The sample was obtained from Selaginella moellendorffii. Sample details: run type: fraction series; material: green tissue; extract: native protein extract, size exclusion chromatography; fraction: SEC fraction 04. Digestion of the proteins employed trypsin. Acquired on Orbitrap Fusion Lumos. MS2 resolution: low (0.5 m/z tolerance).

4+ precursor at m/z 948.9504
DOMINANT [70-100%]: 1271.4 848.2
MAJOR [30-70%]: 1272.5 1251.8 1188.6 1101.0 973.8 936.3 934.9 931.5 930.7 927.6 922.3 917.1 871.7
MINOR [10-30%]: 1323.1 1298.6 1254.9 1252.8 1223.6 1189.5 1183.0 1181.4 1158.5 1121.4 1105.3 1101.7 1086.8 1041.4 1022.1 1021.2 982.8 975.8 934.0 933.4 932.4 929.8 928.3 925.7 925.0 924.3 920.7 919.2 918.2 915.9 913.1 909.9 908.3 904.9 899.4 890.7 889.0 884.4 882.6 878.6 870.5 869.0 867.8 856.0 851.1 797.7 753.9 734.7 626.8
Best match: unidentified
Measured neutral mass: 3791.772 Da